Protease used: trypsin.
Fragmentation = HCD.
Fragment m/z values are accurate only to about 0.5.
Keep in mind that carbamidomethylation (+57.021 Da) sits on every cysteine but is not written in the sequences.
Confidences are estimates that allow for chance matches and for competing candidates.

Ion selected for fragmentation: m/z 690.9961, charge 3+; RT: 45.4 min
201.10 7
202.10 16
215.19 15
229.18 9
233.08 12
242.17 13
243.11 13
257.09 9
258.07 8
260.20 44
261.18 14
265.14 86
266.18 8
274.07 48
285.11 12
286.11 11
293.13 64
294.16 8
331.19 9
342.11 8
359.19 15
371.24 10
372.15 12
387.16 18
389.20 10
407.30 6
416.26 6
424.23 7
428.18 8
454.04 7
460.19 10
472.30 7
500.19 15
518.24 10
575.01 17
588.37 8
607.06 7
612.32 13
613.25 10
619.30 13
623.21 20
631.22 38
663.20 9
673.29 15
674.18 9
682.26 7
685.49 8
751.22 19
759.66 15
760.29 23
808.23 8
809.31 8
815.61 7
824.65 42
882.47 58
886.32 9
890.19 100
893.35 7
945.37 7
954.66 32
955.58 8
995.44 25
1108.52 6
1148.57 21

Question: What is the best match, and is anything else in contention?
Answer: YEMESARPVDFDIEELK
Match probability: 99%
Close rivals: n/a

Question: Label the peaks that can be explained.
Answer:
890.19  y15 2+
265.14  a2
293.13  b2
260.20  y2
824.65  y14 2+
631.22  y5
954.66  y16 2+
760.29  y13 2+
500.19  y4-H2O
242.17  y2-H2O
372.15  y3-NH3
518.24  y4
371.24  y3-H2O
389.20  y3
663.20  b11 2+
945.37  y16-H2O 2+
893.35  y7
815.61  y14-H2O 2+
424.23  b3

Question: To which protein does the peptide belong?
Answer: Gluconeogenesis factor (mgfK, O06974), residues 265 to 281.

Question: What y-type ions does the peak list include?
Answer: y2, y3, y4, y5, y7, y13, y14, y15 and y16.

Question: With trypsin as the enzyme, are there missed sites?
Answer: Count: 0.

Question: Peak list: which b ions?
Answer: b2, b3 and b11.